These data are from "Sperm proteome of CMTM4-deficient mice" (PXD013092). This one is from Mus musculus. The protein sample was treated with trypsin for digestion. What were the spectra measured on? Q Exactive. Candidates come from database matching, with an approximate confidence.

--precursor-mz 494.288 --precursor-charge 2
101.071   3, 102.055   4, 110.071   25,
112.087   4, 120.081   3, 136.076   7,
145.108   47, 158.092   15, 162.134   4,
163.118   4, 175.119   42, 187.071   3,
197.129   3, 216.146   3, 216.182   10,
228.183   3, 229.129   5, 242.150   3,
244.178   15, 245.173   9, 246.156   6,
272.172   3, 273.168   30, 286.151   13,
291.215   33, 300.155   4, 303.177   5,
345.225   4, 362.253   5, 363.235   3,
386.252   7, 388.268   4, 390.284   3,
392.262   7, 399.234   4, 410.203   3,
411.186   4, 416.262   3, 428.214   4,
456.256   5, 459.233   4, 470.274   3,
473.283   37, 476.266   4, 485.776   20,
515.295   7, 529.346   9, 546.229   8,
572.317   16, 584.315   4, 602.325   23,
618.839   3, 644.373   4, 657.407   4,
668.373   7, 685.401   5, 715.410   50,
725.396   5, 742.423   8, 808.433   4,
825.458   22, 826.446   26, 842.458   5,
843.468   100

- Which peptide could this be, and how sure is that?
  [iTRAQ4plex]-QIEGLGAR (high, 99%)

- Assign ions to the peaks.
  101.071 is imm. Q | 102.055 is imm. E | 112.087 is imm. R-17 | 145.108 is intact tag | 158.092 is y1-17 | 175.119 is y1 | 187.071 is internal-EG | 229.129 is y2-17 | 242.150 is internal-LGA | 245.173 is a1 | 246.156 is y2 | 273.168 is b1 | 286.151 is y3-17 | 300.155 is internal-IEG | 303.177 is y3 | 386.252 is b2 | 399.234 is y4-17 | 416.262 is y4 | 456.256 is y5-17 | 473.283 is y5 | 485.776 is prec-17^2 | 515.295 is b3 | 572.317 is b4 | 584.315 is y6-18 | 602.325 is y6 | 657.407 is a5 | 668.373 is b5-17 | 685.401 is b5 | 715.410 is y7 | 725.396 is b6-17 | 742.423 is b6

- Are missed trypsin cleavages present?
  No, none.

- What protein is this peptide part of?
  Cytoskeleton-associated protein 4 (Ckap4, Q8BMK4), residues 385 to 392.

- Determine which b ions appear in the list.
  b1, b2, b3, b4, b5 and b6.